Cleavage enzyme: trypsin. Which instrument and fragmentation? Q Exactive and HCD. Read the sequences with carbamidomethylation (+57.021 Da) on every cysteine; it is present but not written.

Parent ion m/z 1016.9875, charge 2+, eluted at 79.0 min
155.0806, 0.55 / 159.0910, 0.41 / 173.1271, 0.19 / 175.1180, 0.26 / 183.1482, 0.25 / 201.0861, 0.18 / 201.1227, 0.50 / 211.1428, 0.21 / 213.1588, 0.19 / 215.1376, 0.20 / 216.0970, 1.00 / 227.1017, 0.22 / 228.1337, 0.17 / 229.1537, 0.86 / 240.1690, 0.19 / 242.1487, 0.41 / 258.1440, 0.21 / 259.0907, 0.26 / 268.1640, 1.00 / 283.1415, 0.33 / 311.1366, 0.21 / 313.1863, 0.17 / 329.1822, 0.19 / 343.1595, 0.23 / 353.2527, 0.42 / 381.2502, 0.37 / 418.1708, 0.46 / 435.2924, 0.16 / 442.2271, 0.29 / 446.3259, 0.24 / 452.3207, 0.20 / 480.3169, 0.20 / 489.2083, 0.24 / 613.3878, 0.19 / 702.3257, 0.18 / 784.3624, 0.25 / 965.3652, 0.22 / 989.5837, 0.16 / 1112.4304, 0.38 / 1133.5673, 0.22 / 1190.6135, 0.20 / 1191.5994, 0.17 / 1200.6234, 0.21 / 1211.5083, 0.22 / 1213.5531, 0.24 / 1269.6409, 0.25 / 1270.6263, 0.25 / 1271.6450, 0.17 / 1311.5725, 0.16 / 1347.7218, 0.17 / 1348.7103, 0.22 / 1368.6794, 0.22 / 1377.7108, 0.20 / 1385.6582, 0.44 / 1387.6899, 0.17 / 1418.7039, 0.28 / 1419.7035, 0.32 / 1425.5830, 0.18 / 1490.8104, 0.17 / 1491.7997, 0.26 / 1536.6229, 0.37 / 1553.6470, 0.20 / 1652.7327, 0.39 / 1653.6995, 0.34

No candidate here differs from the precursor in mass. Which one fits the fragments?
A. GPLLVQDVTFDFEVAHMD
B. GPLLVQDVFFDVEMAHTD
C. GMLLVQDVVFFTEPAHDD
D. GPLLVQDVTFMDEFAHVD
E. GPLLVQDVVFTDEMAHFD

(E)

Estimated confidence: 0.99
Assigned peaks:
ion	m/z
y3 +HFD	418.17
y4 +A	489.21
y8	965.37
y9 +F	1112.43
y10 +V	1211.51
y12 +DV	1425.58
y13 +Q	1553.65
y14 +V	1652.73
b2 +GP	155.08
b3 +L	268.16
b4 +L	381.25
b5 +V	480.32
y13-NH3	1536.62
a3	240.17
a4	353.25
a5	452.32
int. VQD	343.16
int. VQDV	442.23